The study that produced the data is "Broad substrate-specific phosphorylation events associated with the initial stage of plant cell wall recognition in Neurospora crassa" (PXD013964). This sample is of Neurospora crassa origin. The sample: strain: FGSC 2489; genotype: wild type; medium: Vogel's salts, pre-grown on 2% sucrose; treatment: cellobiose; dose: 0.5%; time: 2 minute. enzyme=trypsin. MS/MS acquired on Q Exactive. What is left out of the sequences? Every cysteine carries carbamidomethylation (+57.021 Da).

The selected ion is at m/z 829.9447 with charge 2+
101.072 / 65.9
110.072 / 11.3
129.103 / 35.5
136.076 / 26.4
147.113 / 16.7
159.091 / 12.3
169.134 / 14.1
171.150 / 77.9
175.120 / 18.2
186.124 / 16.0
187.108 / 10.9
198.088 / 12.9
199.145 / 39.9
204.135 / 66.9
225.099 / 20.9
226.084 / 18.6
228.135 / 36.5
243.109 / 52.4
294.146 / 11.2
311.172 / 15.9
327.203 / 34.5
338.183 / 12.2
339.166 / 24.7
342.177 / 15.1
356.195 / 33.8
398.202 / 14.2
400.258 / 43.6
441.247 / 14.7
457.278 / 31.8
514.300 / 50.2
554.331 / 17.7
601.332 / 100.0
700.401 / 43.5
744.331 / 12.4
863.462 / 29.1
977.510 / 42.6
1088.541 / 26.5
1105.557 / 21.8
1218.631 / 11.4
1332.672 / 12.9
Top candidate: VVQNLQNYVSGGPVGK
Estimated confidence: very strong
Calculated mass: 1657.8788 Da
Matched intensity: 82%
Bond coverage: 13 of 15
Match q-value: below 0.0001
Protein match: mRNA export factor MEX67 (NCU09317, Q7SDF4)
Protein positions: 84-99
Order taken from the database: P13-V14
Assignments:
imm. Q	101.072
y1-H2O	129.103
imm. Y	136.076
y1	147.113
a2	171.150
y2-H2O	186.124
y2-NH3	187.108
b2	199.145
y2	204.135
internal-VQ	228.135
internal-QN	243.109
internal-GGPV	311.172
b3	327.203
internal-VQN	342.177
internal-QNL	356.195
y4	400.258
b4	441.247
y5	457.278
y6	514.300
b5	554.331
y7	601.332
y8	700.401
y9	863.462
y10	977.510
y11-NH3	1088.541
y11	1105.557